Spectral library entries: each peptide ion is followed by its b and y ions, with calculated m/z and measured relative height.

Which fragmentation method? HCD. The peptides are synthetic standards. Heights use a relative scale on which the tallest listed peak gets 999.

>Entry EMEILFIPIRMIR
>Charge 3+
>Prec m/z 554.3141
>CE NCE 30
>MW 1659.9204
# mz,RA,ion
175.119,75,y1
261.090,44,b2
390.133,40,b3
393.244,191,y6^2
449.786,119,y7^2
523.321,675,y8^2
579.863,999,y9^2
636.405,365,y10^2
700.926,452,y11^2
785.481,43,y6

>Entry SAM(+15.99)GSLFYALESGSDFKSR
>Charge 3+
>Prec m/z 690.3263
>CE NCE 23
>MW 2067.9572
# mz,RA,ion
159.076,164,b2
306.112,73,b3
363.133,35,b4
442.217,27,y8^2
450.165,35,b5
506.738,26,y9^2
537.314,10,y4
598.799,48,y11^2
680.331,162,y12^2
710.318,9,b7
739.373,10,y6
753.865,298,y13^2
796.395,34,y7
810.407,217,y14^2
853.923,171,y15^2
873.381,41,b8
882.434,999,y16^2
883.427,348,y8
944.418,12,b9
955.951,529,y17^2
991.470,8,y18^2
1012.469,45,y9
1125.553,21,y10
1196.591,10,y11

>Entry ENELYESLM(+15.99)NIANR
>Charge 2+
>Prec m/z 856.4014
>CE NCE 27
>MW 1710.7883
# mz,RA,ion
175.119,512,y1
244.093,424,b2
360.199,526,y3
373.135,574,b3
734.361,552,y6
934.477,999,y8
1063.520,875,y9
1226.583,904,y10

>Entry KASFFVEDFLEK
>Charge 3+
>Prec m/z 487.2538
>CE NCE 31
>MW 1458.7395
# mz,RA,ion
147.113,235,y1
200.139,65,b2
276.155,217,y2
287.171,50,b3
389.239,247,y3
434.240,545,b4
536.308,249,y4
581.308,999,b5
651.335,482,y5
680.377,245,b6
780.377,870,y6
879.446,266,y7

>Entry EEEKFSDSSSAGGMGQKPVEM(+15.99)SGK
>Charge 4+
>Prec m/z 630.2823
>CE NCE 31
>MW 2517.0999
# mz,RA,ion
147.113,54,y1
204.134,73,y2
259.092,39,b2
291.166,82,y3
382.186,53,y7^2
388.135,16,b3
438.202,56,y4
446.234,38,y8^2
464.892,17,y14^3
476.698,11,b8^2
516.230,31,b4
520.214,11,b9^2
538.774,187,y10^2
567.244,136,y5
604.294,87,y11^2
619.277,15,y19^3
632.805,200,y12^2
661.316,999,y13^2
663.298,48,b5
666.313,51,y6
694.309,11,b20^3
696.834,440,y14^2
740.350,345,y15^2
750.330,26,b6
754.012,21,y22^3
763.365,450,y7
783.866,111,y16^2
791.339,30,b23^3
827.382,52,y17^2
865.357,45,b7
884.896,16,y18^2
891.460,90,y8
928.412,17,y19^2
952.389,31,b8
1001.946,16,y20^2
1019.519,13,y9
1039.422,17,b9
1076.541,50,y10

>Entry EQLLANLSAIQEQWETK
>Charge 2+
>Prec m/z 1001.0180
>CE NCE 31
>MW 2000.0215
# mz,RA,ion
147.113,168,y1
248.160,275,y2
258.108,999,b2
371.193,856,b3
377.203,137,y3
484.277,129,b4
555.314,147,b5
563.282,367,y4
669.357,160,b6
691.341,414,y5
782.441,93,b7
820.384,290,y6
948.442,402,y7
1061.526,413,y8
1132.563,354,y9
1219.595,981,y10
1332.679,291,y11
1446.722,479,y12
1517.759,414,y13
1630.844,109,y14

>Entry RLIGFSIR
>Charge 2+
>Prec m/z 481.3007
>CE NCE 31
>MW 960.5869
# mz,RA,ion
175.119,999,y1
270.192,31,b2
288.203,79,y2
337.703,51,b6^2
375.235,22,y3
383.277,76,b3
440.298,97,b4
522.303,34,y4
579.325,291,y5
587.366,250,b5
674.398,740,b6
692.409,528,y6
787.482,422,b7
805.493,658,y7

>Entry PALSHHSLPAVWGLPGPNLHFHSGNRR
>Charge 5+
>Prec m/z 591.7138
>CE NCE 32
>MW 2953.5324
# mz,RA,ion
169.097,94,b2
175.119,67,y1
282.181,20,b3
295.162,3,y5^2
314.171,2,b9^3
322.169,10,b6^2
331.220,4,y2
337.506,3,y8^3
337.851,3,b10^3
363.691,11,y6^2
365.685,26,b7^2
369.213,7,b4
375.200,2,y9^3
413.215,38,y10^3
422.227,78,b8^2
432.900,9,b12^3
437.226,21,y7^2
445.566,97,y11^3
451.907,12,b13^3
464.573,52,y12^3
470.754,58,b9^2
496.924,561,y13^3
502.284,6,y4
505.755,40,y8^2
506.272,362,b5
534.618,17,y14^3
555.806,162,b11^2
562.297,34,y9^2
589.316,14,y5
619.318,41,y10^2
643.331,26,b6
648.846,28,b12^2
667.845,140,y11^2
672.354,4,y18^3
677.357,392,b13^2
696.356,220,y12^2
726.375,9,y6
730.363,26,b7
733.899,11,b14^2
744.882,999,y13^2
801.424,18,y14^2
829.935,74,y15^2
843.447,78,b8
873.444,6,y7
922.974,22,y16^2
972.509,5,y17^2
1010.503,4,y8
1011.537,33,b10
1110.605,37,b11
1353.706,5,b13

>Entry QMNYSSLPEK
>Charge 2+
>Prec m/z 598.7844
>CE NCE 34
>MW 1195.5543
# mz,RA,ion
147.113,257,y1
260.106,57,b2
276.155,112,y2
373.208,999,y3
486.292,77,y4
573.324,86,y5
660.356,265,y6
823.420,139,y7
921.413,17,b8
937.463,154,y8
1068.503,60,y9